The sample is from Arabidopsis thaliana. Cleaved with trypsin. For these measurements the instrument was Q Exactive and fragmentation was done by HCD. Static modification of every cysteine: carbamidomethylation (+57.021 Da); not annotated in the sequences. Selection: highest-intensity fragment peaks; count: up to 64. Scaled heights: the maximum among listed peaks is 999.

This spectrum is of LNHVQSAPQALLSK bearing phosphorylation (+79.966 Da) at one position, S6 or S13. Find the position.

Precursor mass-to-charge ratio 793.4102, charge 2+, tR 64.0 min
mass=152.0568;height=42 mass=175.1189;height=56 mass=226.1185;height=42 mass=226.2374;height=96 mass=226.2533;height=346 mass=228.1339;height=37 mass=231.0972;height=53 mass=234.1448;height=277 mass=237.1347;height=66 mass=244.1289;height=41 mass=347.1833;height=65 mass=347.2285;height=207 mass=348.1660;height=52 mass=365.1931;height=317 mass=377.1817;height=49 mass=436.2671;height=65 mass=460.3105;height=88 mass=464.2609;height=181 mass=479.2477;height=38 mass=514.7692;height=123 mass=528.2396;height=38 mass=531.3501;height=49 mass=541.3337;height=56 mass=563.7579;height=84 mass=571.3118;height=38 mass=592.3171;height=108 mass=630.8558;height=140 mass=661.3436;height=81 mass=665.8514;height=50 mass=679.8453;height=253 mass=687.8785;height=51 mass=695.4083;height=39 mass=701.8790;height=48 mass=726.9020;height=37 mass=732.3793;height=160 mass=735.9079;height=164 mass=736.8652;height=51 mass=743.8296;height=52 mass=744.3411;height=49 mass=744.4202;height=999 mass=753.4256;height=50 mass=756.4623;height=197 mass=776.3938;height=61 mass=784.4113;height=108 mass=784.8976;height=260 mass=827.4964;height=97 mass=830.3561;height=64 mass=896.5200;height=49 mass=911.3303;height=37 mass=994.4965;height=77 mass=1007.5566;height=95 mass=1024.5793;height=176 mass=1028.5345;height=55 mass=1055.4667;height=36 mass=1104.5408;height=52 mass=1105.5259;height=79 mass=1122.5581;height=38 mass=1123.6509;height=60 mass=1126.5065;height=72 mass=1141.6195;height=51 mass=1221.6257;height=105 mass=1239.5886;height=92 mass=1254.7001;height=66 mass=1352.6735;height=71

The evidence from y2 at 234.1448, y3 at 347.2285 and y7 at 756.4623 fits S6 and not S13. The modification resides on S6; written in full, LNHVQS[Phospho]APQALLSK.

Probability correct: 99%
Fragment annotation: internal PQ 226.1185; b2 228.1339; y2 234.1448; internal HV 237.1347; b3-H2O 347.1833; y3 347.2285; b3-NH3 348.1660; b3 365.1931; a4 436.2671; y4 460.3105; b4 464.2609; b9-H3PO4^2 479.2477; b10-H3PO4^2 514.7692; b9^2 528.2396; y5 531.3501; b10^2 563.7579; b11-H3PO4^2 571.3118; b5 592.3171; y12-H3PO4^2 630.8558; b6-H3PO4 661.3436; y12^2 679.8453; y13-H3PO4^2 687.8785; b7-H3PO4 732.3793; y13^2 736.8652; precursor-H3PO4^2 744.4202; y7 756.4623; precursor-NH3^2 784.8976; y8 827.4964; b7 830.3561; y9-H3PO4 896.5200; y9 994.4965; y10-H3PO4 1024.5793; b10-H3PO4 1028.5345; b9 1055.4667; y10-H2O 1104.5408; y10-NH3 1105.5259; y10 1122.5581; y11-H3PO4 1123.6509; b10 1126.5065; b11-H3PO4 1141.6195; y11 1221.6257; b11 1239.5886; b12-H3PO4 1254.7001; b12 1352.6735